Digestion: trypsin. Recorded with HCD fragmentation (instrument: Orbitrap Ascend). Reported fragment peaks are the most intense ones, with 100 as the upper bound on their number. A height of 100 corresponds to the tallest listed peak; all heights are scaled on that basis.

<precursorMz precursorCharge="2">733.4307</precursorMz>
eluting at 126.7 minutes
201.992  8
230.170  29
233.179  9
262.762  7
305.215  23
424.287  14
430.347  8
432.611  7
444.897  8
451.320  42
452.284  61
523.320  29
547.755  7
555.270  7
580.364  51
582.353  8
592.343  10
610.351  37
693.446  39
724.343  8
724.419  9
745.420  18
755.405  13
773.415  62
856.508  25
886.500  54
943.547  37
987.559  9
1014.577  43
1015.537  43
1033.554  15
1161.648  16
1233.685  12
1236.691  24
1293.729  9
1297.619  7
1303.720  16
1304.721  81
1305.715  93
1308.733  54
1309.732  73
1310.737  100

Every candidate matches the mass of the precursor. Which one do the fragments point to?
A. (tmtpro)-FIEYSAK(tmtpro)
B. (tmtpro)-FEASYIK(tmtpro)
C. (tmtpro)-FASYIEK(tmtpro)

It is C, (tmtpro)-FASYIEK(tmtpro).

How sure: 99%
Matched peaks: tag ion 305.215, a1 424.287, y1 451.320, b1 452.284, b2 523.320, y2 580.364, a3 582.353, b3-H2O 592.343, b3 610.351, y3 693.446, precursor-H2O 2+ 724.419, a4 745.420, b4-H2O 755.405, b4 773.415, y4 856.508, b5 886.500, y5 943.547, y6 1014.577, b6 1015.537